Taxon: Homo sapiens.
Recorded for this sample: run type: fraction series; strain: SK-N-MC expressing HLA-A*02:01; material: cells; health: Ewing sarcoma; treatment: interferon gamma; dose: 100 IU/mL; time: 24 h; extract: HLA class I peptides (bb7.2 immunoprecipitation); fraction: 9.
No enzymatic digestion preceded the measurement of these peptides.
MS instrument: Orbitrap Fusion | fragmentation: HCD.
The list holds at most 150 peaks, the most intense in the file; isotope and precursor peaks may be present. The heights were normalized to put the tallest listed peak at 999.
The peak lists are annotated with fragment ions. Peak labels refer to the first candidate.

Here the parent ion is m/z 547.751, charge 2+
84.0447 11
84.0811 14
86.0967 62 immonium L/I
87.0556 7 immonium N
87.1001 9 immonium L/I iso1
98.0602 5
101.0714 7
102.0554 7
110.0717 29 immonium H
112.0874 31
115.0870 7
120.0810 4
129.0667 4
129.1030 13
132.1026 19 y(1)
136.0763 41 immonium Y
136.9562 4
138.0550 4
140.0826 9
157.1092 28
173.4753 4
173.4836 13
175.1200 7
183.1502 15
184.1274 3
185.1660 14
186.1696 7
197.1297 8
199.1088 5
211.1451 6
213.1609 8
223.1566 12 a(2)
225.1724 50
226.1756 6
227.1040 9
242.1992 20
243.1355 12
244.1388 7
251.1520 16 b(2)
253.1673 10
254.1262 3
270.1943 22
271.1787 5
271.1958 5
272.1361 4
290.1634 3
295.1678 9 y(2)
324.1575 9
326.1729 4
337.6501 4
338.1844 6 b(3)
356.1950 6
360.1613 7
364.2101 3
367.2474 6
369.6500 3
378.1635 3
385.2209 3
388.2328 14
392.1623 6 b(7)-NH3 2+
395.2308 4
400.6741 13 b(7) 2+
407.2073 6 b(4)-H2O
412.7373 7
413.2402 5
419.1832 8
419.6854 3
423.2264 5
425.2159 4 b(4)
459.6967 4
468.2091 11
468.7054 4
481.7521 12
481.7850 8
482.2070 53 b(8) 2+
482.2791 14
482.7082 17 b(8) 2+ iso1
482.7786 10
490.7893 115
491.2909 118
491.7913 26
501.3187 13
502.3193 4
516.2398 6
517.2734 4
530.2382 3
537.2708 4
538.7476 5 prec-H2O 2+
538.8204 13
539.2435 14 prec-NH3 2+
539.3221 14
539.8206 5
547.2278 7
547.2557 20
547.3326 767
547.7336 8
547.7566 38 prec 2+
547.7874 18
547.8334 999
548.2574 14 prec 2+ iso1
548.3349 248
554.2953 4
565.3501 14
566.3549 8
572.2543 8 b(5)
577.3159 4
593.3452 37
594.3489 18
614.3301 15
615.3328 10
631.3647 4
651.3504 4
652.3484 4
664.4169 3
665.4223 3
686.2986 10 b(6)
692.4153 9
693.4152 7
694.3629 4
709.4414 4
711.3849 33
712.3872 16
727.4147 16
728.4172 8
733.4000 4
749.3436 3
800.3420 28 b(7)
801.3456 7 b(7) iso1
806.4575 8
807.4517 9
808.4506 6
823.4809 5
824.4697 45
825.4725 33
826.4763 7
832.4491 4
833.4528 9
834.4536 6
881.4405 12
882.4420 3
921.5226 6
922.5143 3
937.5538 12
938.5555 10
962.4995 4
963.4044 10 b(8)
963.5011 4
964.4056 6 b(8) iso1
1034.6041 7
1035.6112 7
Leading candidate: HLSSM(+15.99)NNYL (99%)
Modified residues: oxidation on M5; Intensity explained: 12%; Source protein: Ras GTPase-activating-like protein IQGAP2 (IQGAP2, Q13576); Residues: 1160-1168; Taxon: Homo sapiens; Observed mass: 1093.487 Da; Stretches of unproven order: H1-L2
Probable second peptide in the scan: RLPPEVNRI/2 at m/z 547.33, with b(2) 270.19, b(3) 367.25, y(4) 501.32, b(5) 593.35, b(6) 692.42, y(6) 727.41, b(7) 806.46, y(7) 824.47, y(8) 937.55